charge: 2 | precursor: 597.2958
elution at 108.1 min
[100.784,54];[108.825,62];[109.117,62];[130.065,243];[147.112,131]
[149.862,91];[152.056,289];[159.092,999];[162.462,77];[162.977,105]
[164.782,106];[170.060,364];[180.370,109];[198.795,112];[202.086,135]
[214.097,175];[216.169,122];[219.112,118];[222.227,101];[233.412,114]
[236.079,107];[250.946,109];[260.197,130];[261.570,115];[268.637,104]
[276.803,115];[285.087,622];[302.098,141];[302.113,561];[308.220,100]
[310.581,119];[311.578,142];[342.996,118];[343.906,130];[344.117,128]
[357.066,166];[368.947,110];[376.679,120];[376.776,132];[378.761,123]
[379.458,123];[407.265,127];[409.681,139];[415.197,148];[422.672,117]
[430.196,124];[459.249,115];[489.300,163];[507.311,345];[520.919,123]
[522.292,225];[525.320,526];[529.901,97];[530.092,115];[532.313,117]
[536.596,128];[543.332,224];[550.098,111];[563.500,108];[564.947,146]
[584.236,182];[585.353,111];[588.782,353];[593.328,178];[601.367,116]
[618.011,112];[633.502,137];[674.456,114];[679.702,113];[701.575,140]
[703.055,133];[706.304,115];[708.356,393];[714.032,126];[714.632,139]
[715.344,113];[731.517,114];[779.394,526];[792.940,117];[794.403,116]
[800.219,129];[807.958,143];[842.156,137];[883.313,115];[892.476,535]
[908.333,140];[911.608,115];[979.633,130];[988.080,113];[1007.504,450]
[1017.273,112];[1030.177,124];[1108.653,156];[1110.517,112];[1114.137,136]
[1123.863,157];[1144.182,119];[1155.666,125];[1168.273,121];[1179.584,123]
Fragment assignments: 159.092 is imm(W), 302.113 is b2, 892.476 is y8, 779.394 is y7, 1007.504 is y9, 708.356 is y6, 588.782 is precursor-NH3++, 522.292 is y4, 593.328 is y5, 415.197 is b3, 302.098 is int(DAD), 147.112 is y1, 260.197 is y2, 407.265 is y3
Interpretation: WDLADADFLK
How sure: firm, 99%
Alternatives: none
Calculated mass: 1192.5764 Da
Explained intensity: 29%
Backbone bonds with an ion: 9 of 9
From protein: 1,4-alpha-glucan branching enzyme (CHLRE_10g444700v5, A0A2K3DAR1)
Location: 707-716

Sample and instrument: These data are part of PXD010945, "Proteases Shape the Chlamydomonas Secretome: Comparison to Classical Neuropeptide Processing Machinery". Taxonomy: Chlamydomonas reinhardtii. Experimental condition: material: soluble secretome of mating gametes; extract: SDS-PAGE gel slice, tryptic digest. Peptides were generated by digestion with trypsin. These spectra were measured on Orbitrap Fusion.